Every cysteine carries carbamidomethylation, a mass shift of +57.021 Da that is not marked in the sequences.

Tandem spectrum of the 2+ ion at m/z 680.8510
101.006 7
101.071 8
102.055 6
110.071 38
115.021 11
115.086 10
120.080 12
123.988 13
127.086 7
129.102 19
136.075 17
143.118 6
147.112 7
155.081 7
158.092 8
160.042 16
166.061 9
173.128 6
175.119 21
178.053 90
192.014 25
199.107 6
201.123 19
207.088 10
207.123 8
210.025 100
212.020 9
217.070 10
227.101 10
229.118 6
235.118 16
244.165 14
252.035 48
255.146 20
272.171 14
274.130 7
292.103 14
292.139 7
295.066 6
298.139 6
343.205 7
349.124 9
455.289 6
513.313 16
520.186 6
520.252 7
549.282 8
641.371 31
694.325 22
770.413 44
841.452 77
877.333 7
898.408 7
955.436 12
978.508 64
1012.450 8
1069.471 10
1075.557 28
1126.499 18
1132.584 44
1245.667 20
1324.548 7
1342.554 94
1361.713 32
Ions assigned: 841.452 [y8], 978.508 [y9], 1132.584 [y11], 770.413 [y7], 110.071 [Imm-H], 641.371 [y6], 1075.557 [y10], 175.119 [y1], 1245.667 [y12], 255.146 [y2-NH3], 201.123 [a2], 272.171 [y2], 101.071 [Imm-Q], 158.092 [y1-NH3], 292.139 [internal-GPH], 343.205 [y3], 520.252 [b5], 229.118 [b2], 102.055 [Imm-E]
Top hit: DLGPHAEGQLAPR (0.99)
Chemical formula: C58H93N19O19
Mass error: -1.5 ppm
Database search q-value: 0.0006
Taxon: Homo sapiens
Order not shown by the fragments: G8-L10

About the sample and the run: In terms of species, the sample is from Homo sapiens. Experimental condition: material: eccrine sweat; clinical group: healthy. Proteins were cut into peptides with trypsin. The spectra were recorded on Q Exactive Plus. Note that fragments of known charge are reported as if singly charged.